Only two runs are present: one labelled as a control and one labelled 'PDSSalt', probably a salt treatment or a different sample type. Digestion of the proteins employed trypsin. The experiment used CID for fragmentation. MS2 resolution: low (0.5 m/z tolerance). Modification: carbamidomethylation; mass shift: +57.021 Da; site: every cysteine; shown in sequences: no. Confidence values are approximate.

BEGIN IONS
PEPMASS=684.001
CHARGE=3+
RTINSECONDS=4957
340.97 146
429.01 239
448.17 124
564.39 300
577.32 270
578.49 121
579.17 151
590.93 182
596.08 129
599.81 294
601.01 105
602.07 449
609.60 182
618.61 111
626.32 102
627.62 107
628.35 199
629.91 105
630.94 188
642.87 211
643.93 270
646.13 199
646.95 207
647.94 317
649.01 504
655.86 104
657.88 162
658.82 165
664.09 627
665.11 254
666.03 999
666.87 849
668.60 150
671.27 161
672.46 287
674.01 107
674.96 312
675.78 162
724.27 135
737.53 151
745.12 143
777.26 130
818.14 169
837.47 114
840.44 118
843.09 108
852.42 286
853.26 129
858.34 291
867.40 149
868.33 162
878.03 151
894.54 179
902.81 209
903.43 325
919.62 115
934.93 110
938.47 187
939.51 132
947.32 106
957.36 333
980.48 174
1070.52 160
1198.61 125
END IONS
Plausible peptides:
#1 NTVEDEAVVLGAGAFEMAAR (prob. 90%)
PTMs: none
Theoretical neutral mass: 2048.9837 Da
Share of listed intensity explained: 32%
Bond coverage: 12 of 19
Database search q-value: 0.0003
Measured neutral mass: 2048.981 Da
Order not shown by the fragments: N1-V3, E4-V8
Fragment assignments:
  448.17 y4
  577.32 y5
  724.27 y6
  852.42 y8
  980.48 y10
  868.33 y17++
  858.34 b8
  957.36 b9
  1070.52 b10
  564.39 b11++
  1198.61 b12
  599.81 b12++
  628.35 b13++
  664.09 b14++
  867.40 b17++
  938.47 b19++
  671.27 b6-NH3
  840.44 b8-H2O
  737.53 b15++ or y15-H2O++
  578.49 y5 13C
  853.26 y8 13C